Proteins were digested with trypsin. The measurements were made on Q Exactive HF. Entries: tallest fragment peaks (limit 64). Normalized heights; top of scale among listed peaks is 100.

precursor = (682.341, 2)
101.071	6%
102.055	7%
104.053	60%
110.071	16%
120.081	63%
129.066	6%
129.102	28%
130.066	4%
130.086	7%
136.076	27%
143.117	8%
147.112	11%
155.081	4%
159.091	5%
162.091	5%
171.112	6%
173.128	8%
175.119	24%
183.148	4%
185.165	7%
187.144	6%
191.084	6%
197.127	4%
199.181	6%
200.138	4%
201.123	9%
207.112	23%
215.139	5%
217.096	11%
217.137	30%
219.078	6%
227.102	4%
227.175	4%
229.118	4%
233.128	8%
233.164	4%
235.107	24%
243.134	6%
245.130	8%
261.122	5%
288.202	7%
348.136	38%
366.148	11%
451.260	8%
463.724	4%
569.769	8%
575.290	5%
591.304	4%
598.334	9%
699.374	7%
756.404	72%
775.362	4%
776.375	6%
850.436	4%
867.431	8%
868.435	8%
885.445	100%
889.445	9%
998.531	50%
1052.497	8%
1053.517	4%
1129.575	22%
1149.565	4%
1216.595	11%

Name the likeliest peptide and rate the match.
FSMIEGTFYLR
Match confidence: near certain

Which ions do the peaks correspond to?
102.055 -> imm(E) | 104.053 -> imm(M) | 120.081 -> imm(F) | 136.076 -> imm(Y) | 175.119 -> y1 | 191.084 -> internal-SM-28 | 207.112 -> a2 | 215.139 -> internal-IE-28 | 217.096 -> b2-18 | 217.137 -> internal-MI-28 | 219.078 -> internal-SM | 235.107 -> b2 | 243.134 -> internal-IE | 245.130 -> internal-MI | 288.202 -> y2 | 348.136 -> b3-18 | 366.148 -> b3 | 451.260 -> y3 | 598.334 -> y4 | 699.374 -> y5 | 756.404 -> y6 | 867.431 -> y7-18 | 868.435 -> y7-18 iso1 | 885.445 -> y7 | 998.531 -> y8 | 1129.575 -> y9 | 1216.595 -> y10

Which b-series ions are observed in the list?
b2 and b3.